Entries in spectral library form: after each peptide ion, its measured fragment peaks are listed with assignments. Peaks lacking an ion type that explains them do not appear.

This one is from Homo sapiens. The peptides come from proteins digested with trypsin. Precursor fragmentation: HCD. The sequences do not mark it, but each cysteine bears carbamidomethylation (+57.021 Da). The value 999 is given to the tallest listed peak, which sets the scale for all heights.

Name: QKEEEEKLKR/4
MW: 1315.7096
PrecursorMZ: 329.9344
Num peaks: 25
102.055 774 imm(E)
175.119 999 y1
208.653 123 y3 2+
240.134 949 b2-NH3
241.082 175 int(EE-H2O)
259.093 120 int(EE)
264.187 170 y4-NH3 2+
272.700 243 y4 2+
303.214 673 y2
325.432 529 precursor-H2O 4+
325.681 681 precursor-NH3 4+
325.930 421 precursor-NH3 4+ isotope
328.216 744 y5-H2O 2+
337.222 287 y5 2+
369.177 316 b3-NH3
392.738 844 y6-H2O 2+
396.892 127 y9 3+
401.743 114 y6 2+
416.298 734 y3
457.259 359 y7-H2O 2+
466.265 138 y7 2+
498.219 156 b4-NH3
521.781 327 y8-H2O 2+
530.786 246 y8 2+
544.393 218 y4
Posterior probability: 0.99

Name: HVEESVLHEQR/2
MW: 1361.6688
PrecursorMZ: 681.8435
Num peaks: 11
101.072 94 imm(Q)
110.072 937 imm(H)
158.092 137 y1-NH3
175.119 170 y1
209.140 999 a2
237.134 962 b2
303.175 217 y2
348.166 112 b3-H2O
613.313 105 y10 2+
868.455 171 y7
1126.547 998 y9
Posterior probability: 0.99

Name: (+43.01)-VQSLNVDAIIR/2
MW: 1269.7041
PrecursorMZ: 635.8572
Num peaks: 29
143.081 129 b1
173.128 127 int(SL-CO)
175.119 260 y1
183.112 61 int(SL-H2O)
198.087 117 int(QS-H2O)
201.123 136 int(SL)
216.098 77 int(QS)
227.175 37 int(II)
228.133 189 int(LN)
271.139 248 b2
288.203 99 y2
297.155 137 int(SLN-H2O)
311.171 78 int(QSL-H2O)
315.165 83 int(SLN)
329.182 67 int(QSL)
340.161 319 b3-H2O
358.172 161 b3
453.247 112 b4-H2O
472.323 313 y4
555.815 274 y10-H2O 2+
587.350 382 y5
686.419 254 y6
783.436 83 y7-NH3
800.461 999 y7
913.547 401 y8
983.550 94 y9-NH3
1000.577 965 y9
1111.616 70 y10-NH3
1128.627 80 y10
Posterior probability: 0.99